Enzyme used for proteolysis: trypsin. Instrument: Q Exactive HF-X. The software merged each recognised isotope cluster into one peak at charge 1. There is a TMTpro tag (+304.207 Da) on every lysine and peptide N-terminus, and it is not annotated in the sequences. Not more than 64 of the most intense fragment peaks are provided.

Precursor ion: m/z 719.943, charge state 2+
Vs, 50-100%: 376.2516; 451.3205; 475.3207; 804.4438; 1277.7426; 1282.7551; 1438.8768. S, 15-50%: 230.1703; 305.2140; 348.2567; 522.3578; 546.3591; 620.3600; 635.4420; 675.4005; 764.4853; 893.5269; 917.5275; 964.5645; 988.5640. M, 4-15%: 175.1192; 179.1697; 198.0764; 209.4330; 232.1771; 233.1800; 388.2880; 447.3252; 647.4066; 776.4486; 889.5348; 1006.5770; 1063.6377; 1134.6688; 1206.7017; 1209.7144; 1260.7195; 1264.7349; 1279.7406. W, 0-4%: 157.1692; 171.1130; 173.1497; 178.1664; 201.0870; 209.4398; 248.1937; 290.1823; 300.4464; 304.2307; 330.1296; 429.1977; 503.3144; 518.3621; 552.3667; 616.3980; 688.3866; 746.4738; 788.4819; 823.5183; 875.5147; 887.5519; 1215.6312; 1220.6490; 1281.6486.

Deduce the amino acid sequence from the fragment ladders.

Converting the precursor at m/z 719.943 (2+) to neutral mass gives 1437.871 Da.

y series, read from the C-terminus, starting from water plus a proton (19.018):
y1 451.3205: +432.3027 = K(+304.21)
y2 522.3578: +71.0373 = A
y3 635.4420: +113.0842 = L/I
y4 764.4853: +129.0433 = E
y5 893.5269: +129.0416 = E
y6 964.5645: +71.0376 = A
y7 1063.6377: +99.0732 = V
From the last y ion up to MH+: 375.24 = A with the terminal +304.21

b ladder (N-terminus first), start = proton (1.007):
b1 376.2516: +375.2443 = A with the terminal +304.21
b2 475.3207: +99.0691 = V
b3 546.3591: +71.0384 = A
b4 675.4005: +129.0414 = E
b5 804.4438: +129.0433 = E
b6 917.5275: +113.0837 = L/I
b7 988.5640: +71.0365 = A
From the final b ion to the whole peptide (MH+ minus water): 432.30 = K(+304.21)

AVAEELAK matches; calculated mass 1437.869 Da. The ladders do not distinguish L from I.

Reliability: 0.99
Matched peaks:
* 376.2516 = b1+
* 1438.8768 = precursor+
* 804.4438 = b5+
* 475.3207 = b2+
* 451.3205 = y1+
* 917.5275 = b6+
* 522.3578 = y2+
* 675.4005 = b4+
* 546.3591 = b3+
* 988.5640 = b7+
* 305.2140 = whole tag
* 964.5645 = y6+
* 635.4420 = y3+
* 348.2567 = a1+
* 764.4853 = y4+
* 893.5269 = y5+
* 776.4486 = a5+
* 447.3252 = a2+
* 1063.6377 = y7+
* 647.4066 = a4+
* 889.5348 = a6+
* 330.1296 = AEE internal
* 171.1130 = VA internal
* 746.4738 = y4-H2O+
* 875.5147 = y5-H2O+
* 201.0870 = AE internal
* 429.1977 = VAEE internal
* 518.3621 = a3+